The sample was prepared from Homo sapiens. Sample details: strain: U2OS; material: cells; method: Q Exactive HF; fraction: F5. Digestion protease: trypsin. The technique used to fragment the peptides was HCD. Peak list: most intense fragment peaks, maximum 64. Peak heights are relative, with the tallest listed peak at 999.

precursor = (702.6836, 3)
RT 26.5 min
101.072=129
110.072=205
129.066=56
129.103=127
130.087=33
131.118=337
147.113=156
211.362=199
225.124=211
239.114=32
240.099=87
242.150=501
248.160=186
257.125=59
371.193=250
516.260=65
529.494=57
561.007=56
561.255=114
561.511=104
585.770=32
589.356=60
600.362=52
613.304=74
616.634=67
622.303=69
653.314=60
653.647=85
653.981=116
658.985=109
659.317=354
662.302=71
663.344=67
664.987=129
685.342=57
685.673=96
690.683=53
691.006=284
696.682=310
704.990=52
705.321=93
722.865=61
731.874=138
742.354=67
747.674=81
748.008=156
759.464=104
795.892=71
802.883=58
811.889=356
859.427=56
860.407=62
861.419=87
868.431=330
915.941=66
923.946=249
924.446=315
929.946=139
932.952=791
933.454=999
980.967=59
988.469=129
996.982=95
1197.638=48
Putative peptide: LQELC[Carbamidomethyl]HQWLRPEMHTK
Match probability: 99%
Modifications: carbamidomethylation on C5; Monoisotopic mass: 2105.0299 Da; Intensity explained: 66%; Backbone bonds with an ion: 11 of 15; Source protein: Zinc finger and SCAN domain-containing protein 23 (ZSCAN23, Q3MJ62); Protein positions: 69-84; Species: Homo sapiens; Neutral mass: 2105.029 Da
Fragment annotation:
- y(14) 2+ M+1, 933.454
- y(14) 2+, 932.952
- b(2), 242.150
- y(12) 2+, 811.889
- y(13) 2+, 868.431
- y(14)-NH3 2+, 924.446
- parent-H2O 3+, 696.682
- b(3), 371.193
- y(14)-H2O 2+, 923.946
- b(2)-NH3, 225.124
- imm(H), 110.072
- y(2), 248.160
- y(1), 147.113
- b(14) 2+, 929.946
- y(11) 2+, 731.874
- imm(Q), 101.072
- y(15) 3+, 664.987
- y(15)-NH3 2+, 988.469
- y(1)-H2O, 129.103
- y(15) 2+, 996.982
- b(13) 2+, 861.419
- b(12) 2+, 795.892
- y(14) 3+, 622.303
- y(10) 2+, 663.344
- y(6), 742.354
- y(4), 516.260
- b(11)-NH3 2+, 722.865
- y(12)-H2O 2+, 802.883
- y(13)-H2O 2+, 859.427
- y(1)-NH3, 130.087
- int HT, 239.114